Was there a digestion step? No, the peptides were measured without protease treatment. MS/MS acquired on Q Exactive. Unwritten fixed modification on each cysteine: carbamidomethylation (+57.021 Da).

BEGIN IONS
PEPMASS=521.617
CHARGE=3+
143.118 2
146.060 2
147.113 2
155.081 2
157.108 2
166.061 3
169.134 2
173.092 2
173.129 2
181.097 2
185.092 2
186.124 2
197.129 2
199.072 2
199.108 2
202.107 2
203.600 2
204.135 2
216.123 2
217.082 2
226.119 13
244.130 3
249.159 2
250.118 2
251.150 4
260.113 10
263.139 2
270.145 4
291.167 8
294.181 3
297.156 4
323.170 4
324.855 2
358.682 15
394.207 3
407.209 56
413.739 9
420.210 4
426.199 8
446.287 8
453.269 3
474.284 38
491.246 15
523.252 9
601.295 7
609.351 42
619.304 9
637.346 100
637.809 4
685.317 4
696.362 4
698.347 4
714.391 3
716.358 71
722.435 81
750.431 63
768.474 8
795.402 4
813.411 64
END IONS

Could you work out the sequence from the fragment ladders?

Neutral mass 1561.829 Da (precursor m/z 521.617, 3+).

Series: y; read from: C-terminus; start: water plus a proton (19.018):
y1 147.113: +128.095 = K
y2 204.135: +57.022 = G
y3 291.167: +87.032 = S
y4 420.210: +129.043 = E
y5 491.246: +71.036 = A
y6 619.304: +128.058 = Q
y7 716.358: +97.054 = P
y8 813.411: +97.053 = P
Between the last y ion and the whole peptide (MH+): 749.43 = a stretch that the mass alone does not identify

From the N-terminus, the b series, with one proton (1.007) as its origin:
b(n) 474.284: +473.277 = a stretch that the mass alone does not identify
b(n) 637.346: +163.062 = Y
b(n) 750.431: +113.085 = L/I

Sequence with mass gaps: <gap 473.277>YLPPQAESGK. L stands for leucine or isoleucine, which have the same mass.

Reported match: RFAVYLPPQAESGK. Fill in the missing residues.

473.277 = RFAV (calculated 473.275)
Whole peptide: calculated 1561.825 Da, measured 1561.829.

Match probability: 0.99
Fragment assignments:
* 147.113 = y1
* 204.135 = y2
* 291.167 = y3
* 420.210 = y4
* 491.246 = y5
* 619.304 = y6
* 716.358 = y7
* 358.682 = y7^2
* 813.411 = y8
* 407.209 = y8^2
* 474.284 = b4
* 637.346 = b5
* 750.431 = b6
* 186.124 = y2-H2O
* 601.295 = y6-H2O
* 698.347 = y7-H2O
* 795.402 = y8-H2O
* 446.287 = a4
* 609.351 = a5
* 722.435 = a6
* 199.072 = int. ES-H2O
* 217.082 = int. ES
* 226.119 = int. PQ
* 263.139 = int. VY
* 297.156 = int. PQA
* 323.170 = int. PPQ
* 394.207 = int. PPQA
* 426.199 = int. PQAE
* 523.252 = int. PPQAE